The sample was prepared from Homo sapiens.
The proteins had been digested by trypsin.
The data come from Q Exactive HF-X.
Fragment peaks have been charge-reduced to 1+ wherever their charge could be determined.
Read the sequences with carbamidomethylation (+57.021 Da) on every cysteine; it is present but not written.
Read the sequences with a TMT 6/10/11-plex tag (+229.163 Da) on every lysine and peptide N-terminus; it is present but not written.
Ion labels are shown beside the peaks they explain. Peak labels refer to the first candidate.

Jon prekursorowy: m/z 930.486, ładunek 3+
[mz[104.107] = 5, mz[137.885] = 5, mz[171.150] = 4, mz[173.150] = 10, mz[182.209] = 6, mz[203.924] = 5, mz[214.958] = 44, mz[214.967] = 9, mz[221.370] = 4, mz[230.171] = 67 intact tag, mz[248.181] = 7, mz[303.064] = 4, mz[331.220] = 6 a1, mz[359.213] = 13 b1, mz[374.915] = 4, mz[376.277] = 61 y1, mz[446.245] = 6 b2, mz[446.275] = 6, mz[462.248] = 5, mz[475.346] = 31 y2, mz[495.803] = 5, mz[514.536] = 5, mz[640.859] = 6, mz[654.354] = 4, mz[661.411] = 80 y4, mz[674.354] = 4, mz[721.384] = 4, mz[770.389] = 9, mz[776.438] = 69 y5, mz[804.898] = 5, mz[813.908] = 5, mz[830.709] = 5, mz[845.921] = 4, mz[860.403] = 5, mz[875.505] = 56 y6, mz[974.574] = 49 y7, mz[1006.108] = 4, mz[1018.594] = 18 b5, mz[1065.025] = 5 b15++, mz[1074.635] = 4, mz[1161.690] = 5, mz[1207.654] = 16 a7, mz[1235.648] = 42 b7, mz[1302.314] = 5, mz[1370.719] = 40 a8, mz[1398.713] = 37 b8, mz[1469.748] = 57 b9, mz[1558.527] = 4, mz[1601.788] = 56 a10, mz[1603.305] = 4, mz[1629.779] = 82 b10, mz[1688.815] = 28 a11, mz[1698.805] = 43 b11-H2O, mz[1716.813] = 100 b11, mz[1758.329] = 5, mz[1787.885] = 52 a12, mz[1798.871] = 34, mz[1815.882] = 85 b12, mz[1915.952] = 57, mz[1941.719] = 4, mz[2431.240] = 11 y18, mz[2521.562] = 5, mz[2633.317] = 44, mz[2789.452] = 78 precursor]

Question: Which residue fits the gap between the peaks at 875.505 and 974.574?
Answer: The difference is 99.069, which corresponds to valine (V), residue mass 99.068.

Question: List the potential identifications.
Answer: ESSKQGCYACSVVVDGEVK [99%]